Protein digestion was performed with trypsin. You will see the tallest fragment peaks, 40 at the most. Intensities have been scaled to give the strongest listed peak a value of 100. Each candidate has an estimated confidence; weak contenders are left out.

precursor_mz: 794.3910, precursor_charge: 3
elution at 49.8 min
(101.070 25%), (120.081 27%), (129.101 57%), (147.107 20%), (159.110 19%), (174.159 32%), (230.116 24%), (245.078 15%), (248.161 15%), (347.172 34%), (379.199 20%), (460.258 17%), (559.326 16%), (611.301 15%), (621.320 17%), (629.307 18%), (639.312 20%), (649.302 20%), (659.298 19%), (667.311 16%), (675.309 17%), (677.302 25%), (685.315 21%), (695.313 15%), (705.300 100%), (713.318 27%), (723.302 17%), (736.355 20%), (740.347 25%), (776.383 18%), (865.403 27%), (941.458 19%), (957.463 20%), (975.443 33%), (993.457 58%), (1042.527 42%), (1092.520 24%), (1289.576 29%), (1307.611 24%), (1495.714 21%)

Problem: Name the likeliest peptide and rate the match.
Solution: FAQLVEDATVNTVQEDEIMTK
Conf.: very high, 99%

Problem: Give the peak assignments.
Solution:
248.161,y2+
379.199,y3+
621.320,y5+
736.355,y6+
865.403,y7+
993.457,y8+
1092.520,y9+
1307.611,y11+
347.172,b3+
460.258,b4+
559.326,b5+
975.443,y8-H2O+
957.463,b9-H2O+
101.070,imm Q
120.081,imm F

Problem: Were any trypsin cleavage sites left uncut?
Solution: None.